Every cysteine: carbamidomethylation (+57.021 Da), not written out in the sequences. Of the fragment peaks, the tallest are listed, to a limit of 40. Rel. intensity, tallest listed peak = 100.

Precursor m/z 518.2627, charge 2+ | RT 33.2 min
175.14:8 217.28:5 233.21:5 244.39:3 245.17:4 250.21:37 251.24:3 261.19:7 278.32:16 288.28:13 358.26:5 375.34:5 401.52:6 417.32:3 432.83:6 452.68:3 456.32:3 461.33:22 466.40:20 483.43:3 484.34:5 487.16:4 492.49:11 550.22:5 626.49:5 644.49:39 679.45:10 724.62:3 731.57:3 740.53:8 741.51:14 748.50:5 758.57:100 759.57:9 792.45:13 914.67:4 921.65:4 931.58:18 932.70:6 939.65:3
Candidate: NYNENLLR (0.99)
Modifications: none; Chemical formula: C44H70N14O15; Monoisotopic mass: 1034.5145 Da; Matched intensity: 67%; Cleavages seen: 6 of 7; Observed mass: 1034.511 Da
Fragment annotation:
y1 175.14
y2 288.28
y3 401.52
y5 644.49
y6 758.57
y7 921.65
y7 2+ 461.33
b2 278.32
b6 748.50
y5-H2O 626.49
y6-H2O 740.53
y6-NH3 741.51
b2-NH3 261.19
b3-NH3 375.34
b6-NH3 731.57
a2 250.21
y6 13C 759.57

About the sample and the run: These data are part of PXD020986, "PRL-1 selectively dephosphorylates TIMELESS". Organism(s): Drosophila melanogaster. Experimental condition: strain: S2; material: cells, immunoprecipitated gel band. Digestion: trypsin. Spectra from LTQ Orbitrap Elite, fragmentation method CID. MS2 resolution: low (0.5 m/z tolerance).